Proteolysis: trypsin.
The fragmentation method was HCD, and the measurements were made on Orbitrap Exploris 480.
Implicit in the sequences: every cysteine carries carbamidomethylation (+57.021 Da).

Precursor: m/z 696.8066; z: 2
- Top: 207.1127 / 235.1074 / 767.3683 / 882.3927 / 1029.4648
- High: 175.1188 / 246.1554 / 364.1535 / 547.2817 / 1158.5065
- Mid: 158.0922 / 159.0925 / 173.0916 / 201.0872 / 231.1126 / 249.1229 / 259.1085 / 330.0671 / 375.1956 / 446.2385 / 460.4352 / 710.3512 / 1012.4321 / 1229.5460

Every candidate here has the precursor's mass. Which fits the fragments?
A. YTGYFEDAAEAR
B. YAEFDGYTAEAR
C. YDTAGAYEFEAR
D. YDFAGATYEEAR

It is B, YAEFDGYTAEAR. b and y ions matched to peaks: 5 for A, 13 for B, 4 for C and 4 for D.

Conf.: high, 99%
Marked peaks: 158.09 (y1-NH3), 173.09 (int TA), 175.12 (y1), 201.09 (int AE), 207.11 (a2), 235.11 (b2), 246.16 (y2), 364.15 (b3), 375.20 (y3), 446.24 (y4), 547.28 (y5), 710.35 (y6), 767.37 (y7), 882.39 (y8), 1012.43 (y9-NH3), 1029.46 (y9), 1158.51 (y10), 1229.55 (y11)